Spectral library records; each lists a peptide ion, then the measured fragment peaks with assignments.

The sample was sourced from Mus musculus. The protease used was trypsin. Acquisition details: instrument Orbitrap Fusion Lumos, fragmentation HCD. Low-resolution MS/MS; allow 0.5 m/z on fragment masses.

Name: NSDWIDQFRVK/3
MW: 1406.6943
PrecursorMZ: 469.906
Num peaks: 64
129.1 62 y(1)-H2O
130.0 41
136.1 42
147.1 34 y(1)
159.1 100 imm W
175.1 44
202.2 19 b(2)
236.1 35
244.2 52
255.2 20
272.2 36
274.2 28
302.2 17
330.5 23
331.2 26
339.3 24 y(5)++
389.2 17
397.0 38 y(6)++
415.2 28
428.3 22
451.3 24
453.4 45 y(7)++
546.4 21 y(8)++
547.3 16
549.4 31 y(4)
550.3 22
581.3 23
599.4 15
660.4 19 y(5)-NH3
661.4 14
664.4 11
677.4 39 y(5)
678.4 20 y(5) iso1
694.4 12
754.7 9
775.4 18 y(6)-NH3
776.4 10 y(6)-NH3 iso1
792.5 71 y(6)
793.4 49
794.5 18
802.4 4
803.5 5
823.7 7
824.5 7
826.6 4
888.6 4
905.5 28 y(7)
906.5 19 y(7) iso1
907.5 8
917.4 3
918.5 4
945.5 3
1010.4 2
1019.5 2
1035.4 2
1040.5 2
1044.1 3
1049.6 2
1102.8 1
1103.6 1
1122.6 1
1132.3 1
1133.4 1
1140.6 2
How sure: secure, 99%

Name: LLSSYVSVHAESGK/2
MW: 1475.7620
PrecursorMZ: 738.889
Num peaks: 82
129.1 100 y(1)-H2O
130.1 46
147.1 60 y(1)
173.1 80
187.1 58
199.1 71 a(2)
201.2 44
204.2 46 y(2)
215.2 34
216.1 36
227.2 36 b(2)
235.1 24
314.3 27 b(3)
315.3 24
318.2 16
320.1 14
343.3 32
380.3 13
402.2 17 y(4)-H2O
420.6 32
447.3 17
471.3 18
472.4 17
480.3 17
504.2 18
518.2 30
519.3 16
532.2 18
561.4 21
565.6 18
602.7 39
603.4 62
626.0 32 y(12)++
628.3 26 y(6)
629.5 35
690.5 31
711.4 40
730.1 40 precursor-H2O++
731.2 45
733.2 35
803.6 27
814.5 28 y(8)
857.7 46
858.5 41
873.5 24
874.6 25
907.5 25
913.5 26 y(9)
929.3 28
937.7 24
943.5 28
993.6 28
1000.4 21
1001.3 16
1002.1 71
1007.7 50
1035.9 14
1078.6 13
1101.5 25
1102.6 11
1107.8 14
1108.7 19
1136.5 10
1163.6 13 y(11)
1205.7 19
1250.6 34 y(12)
1251.6 20 y(12) iso1
1252.6 16
1277.6 17
1278.6 34
1308.6 8
1314.6 6
1320.7 5
1330.8 5 b(13)
1365.7 5
1378.7 6
1404.7 4
1438.8 5
1442.7 3
1454.8 3
1473.0 2
1486.7 2
How sure: secure, 98%

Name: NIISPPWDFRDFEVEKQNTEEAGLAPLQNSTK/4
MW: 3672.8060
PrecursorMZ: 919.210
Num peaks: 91
129.1 10 y(1)-H2O
140.2 7
155.1 9
159.1 9 imm W
183.1 14
187.1 10
200.1 100 a(2)
201.1 18
211.2 7 b(2)-NH3
227.1 5
228.2 41 b(2)
229.2 5
314.3 6
324.3 4 b(3)-NH3
339.3 5
341.3 16 b(3)
342.2 5
394.5 7 y(7)++
413.3 4
428.4 7 b(4)
429.4 3
449.4 6 y(4)
453.3 3
496.4 6
531.4 2
550.4 2 y(11)++
560.5 2
562.3 3
577.4 6 y(5)
583.3 3
645.5 3
663.4 4
667.1 4
673.4 3 y(6)-NH3
681.5 3
690.6 5
710.2 6
773.7 6
774.6 5
787.5 41 y(7)
788.6 24 y(7) iso1
789.5 7
810.6 7
838.2 12
858.6 17 y(8)
859.6 8 y(8) iso1
860.4 6
894.6 6
914.5 8
971.7 8 y(9)
979.3 8 b(16)-NH3++ or y(18)++
999.7 7
1028.7 16 y(10)
1077.6 10
1078.5 10
1083.1 53 y(28)+++
1084.2 32
1099.8 15 y(11) or b(18)-H2O++
1100.8 11
1106.3 15 y(29)-H2O+++ or y(29)-NH3+++
1112.1 34 y(29)+++
1113.2 24
1149.8 35 y(30)+++
1150.8 24
1228.8 7 y(12)
1230.7 19
1231.8 8
1239.8 7
1253.7 12
1274.2 9
1322.0 3
1323.7 4
1330.8 6
1352.4 3 b(23)++
1360.0 4
1376.8 5
1405.9 2
1418.7 3
1435.7 2
1458.9 4 y(14)
1459.8 3 y(14) iso1
1489.9 2
1505.7 3
1506.9 2
1573.0 3 y(15)
1573.8 2 y(15) iso1
1575.3 4 y(27)++
1576.4 2
1618.9 1
1660.4 1
1700.8 1 y(16)
How sure: secure, 99%

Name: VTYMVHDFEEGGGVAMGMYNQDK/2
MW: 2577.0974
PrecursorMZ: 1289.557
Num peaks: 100
129.1 47 y(1)-H2O
136.1 42 imm Y
138.1 75
169.2 32
175.2 26
186.2 36
204.1 64
211.2 25
243.2 38
245.0 19
253.3 26
262.2 40 y(2)
341.1 26
346.2 64 b(3)-H2O
364.3 61 b(3)
366.3 30
373.1 29 y(3)-NH3
391.2 25
440.2 18
470.2 24
471.3 18
487.3 19 y(4)-NH3
495.3 31 b(4)
499.4 25
504.3 48 y(4)
521.3 20
529.3 31
560.1 31
571.7 20
594.4 24 b(5)
602.3 19
658.5 28
663.0 19
667.4 35 y(5)
668.3 23
676.4 23
731.4 26 b(6)
732.4 22
761.3 26
789.2 22
792.3 23
798.5 24 y(6)
820.2 82
821.3 31
846.4 32 b(7)
855.4 51 y(7)
856.5 41
891.2 25
906.3 28
960.3 28
968.4 26 y(8)-H2O
987.3 30
993.4 100 b(8)
994.3 30 b(8) iso1
1028.9 31
1034.3 25
1053.1 29
1057.6 30 y(9)
1058.7 29
1074.3 23
1122.6 31 b(9)
1124.7 27
1132.0 31
1151.7 46
1190.7 53
1194.0 31
1236.5 31
1249.9 28
1267.4 60
1271.7 29
1320.4 31
1326.2 21
1328.0 38
1328.6 34
1329.4 26
1368.0 22
1417.5 17
1421.8 19
1439.6 33
1446.5 20
1464.6 18
1476.3 36
1503.7 18 b(14)-H2O
1508.3 18
1522.7 32
1523.9 24
1552.7 20
1570.7 16
1606.1 13
1625.9 13
1629.9 14
1633.7 12
1697.4 12
1701.6 12
1702.8 13
1723.8 12 b(16)
1850.0 29
1870.6 19
1912.8 12
1984.8 12 y(18)
How sure: secure, 99%

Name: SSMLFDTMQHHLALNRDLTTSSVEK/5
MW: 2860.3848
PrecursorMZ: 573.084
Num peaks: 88
129.1 98 y(1)-H2O
143.1 45
147.1 100 y(1)
171.2 96
172.2 52
175.0 52 b(2)
217.2 94
219.1 33
233.1 37
258.2 41
276.2 26 y(2)
288.1 28 b(3)-H2O
306.1 14 b(3)
314.2 10
343.1 9
361.4 14
369.1 9
391.4 10
419.3 13 b(4)
459.3 12
463.6 16
474.3 15
491.0 15
492.3 12
562.4 21
568.6 77 y(10)++
569.5 78 precursor-H2O^5
580.6 18
607.6 23
625.6 25 y(11)++
644.7 24
645.3 24
646.4 22
694.5 36
717.6 36 y(13)++
719.7 84
728.2 72
760.4 31
761.0 35
766.8 78
815.6 74
816.2 39
842.7 42 y(15)++
843.7 35
847.7 21
853.3 44
910.7 19
911.6 29
925.5 15 y(24)+++
926.5 17
927.5 12
966.7 12
1026.4 11
1027.2 11
1035.6 12
1040.7 10 y(18)++
1041.7 12
1076.2 15
1128.6 10
1135.6 18 y(10)
1136.6 25
1137.6 30
1149.5 10
1150.1 10
1206.3 5
1216.0 3
1227.7 4
1249.6 4 y(11)
1287.7 4 a(11)
1288.7 3
1306.4 1
1309.7 1
1310.7 2
1363.8 3
1364.8 2
1381.8 1
1401.8 2
1403.9 2
1409.8 2
1419.7 2
1433.9 2 y(13)
1434.9 2
1529.9 2
1539.0 2
1540.0 2
1546.9 3 y(14)
1547.8 3
1556.9 1
How sure: secure, 99%